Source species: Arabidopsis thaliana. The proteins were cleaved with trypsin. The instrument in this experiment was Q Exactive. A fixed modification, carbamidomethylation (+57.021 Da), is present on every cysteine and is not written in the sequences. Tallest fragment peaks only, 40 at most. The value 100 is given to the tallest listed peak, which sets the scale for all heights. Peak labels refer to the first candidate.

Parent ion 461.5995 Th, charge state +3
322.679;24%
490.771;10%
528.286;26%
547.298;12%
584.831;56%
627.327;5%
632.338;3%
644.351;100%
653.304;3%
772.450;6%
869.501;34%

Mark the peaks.
547.298: y4 | 644.351: y5 +P | 322.679: y5^2 | 772.450: y6 +K | 869.501: y7 +P | 528.286: y9^2 +GE | 584.831: y10^2 +L | 627.327: y5-NH3 | 490.771: y8-H2O^2

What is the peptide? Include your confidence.
TLLGEPKPPQFR
Match probability: 0.99
Runners-up: none found

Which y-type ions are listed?
y4, y5, y6, y7, y9 and y10.

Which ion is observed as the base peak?
The signal at m/z 644.351 corresponds to y5, namely the last 5 residues (PPQFR), charge 1+.

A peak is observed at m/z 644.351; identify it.
m/z 644.351 is due to y5, that is, the last 5 residues (PPQFR), charge 1+.